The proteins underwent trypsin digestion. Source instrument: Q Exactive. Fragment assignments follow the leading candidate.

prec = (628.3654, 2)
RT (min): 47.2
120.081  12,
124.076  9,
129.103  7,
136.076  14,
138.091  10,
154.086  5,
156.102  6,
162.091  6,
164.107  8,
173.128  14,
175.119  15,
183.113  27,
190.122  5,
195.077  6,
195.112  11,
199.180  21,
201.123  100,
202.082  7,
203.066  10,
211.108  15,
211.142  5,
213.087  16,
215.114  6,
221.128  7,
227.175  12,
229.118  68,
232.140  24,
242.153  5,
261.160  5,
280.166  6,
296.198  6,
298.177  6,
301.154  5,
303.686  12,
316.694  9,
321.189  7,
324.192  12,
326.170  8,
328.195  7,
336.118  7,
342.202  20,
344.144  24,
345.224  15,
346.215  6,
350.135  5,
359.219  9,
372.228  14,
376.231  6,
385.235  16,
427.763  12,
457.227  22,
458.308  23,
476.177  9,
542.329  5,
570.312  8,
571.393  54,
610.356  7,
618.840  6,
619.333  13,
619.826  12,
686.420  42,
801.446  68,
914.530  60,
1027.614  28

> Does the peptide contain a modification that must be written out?
No, there is none to report.

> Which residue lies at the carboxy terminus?
Arginine [R].

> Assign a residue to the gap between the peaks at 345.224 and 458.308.
Here the gap is 113.084, a match for leucine or isoleucine (L/I) with its residue mass of 113.084.

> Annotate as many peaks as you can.
175.119 y1 +R; 232.140 y2 +G; 345.224 y3 +I; 458.308 y4 +L; 571.393 y5 +I; 686.420 y6 +D; 801.446 y7 +D; 914.530 y8 +L; 1027.614 y9 +I; 229.118 b2 +EV; 342.202 b3 +I; 570.312 b5 +LD; 215.114 y2-NH3; 328.195 y3-NH3; 211.108 b2-H2O; 324.192 b3-H2O; 201.123 a2; 199.180 IL-CO internal; 227.175 IL internal; 344.144 LDD internal; 457.227 ILDD internal

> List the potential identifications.
* EVILDDILIGR (prob. 99%)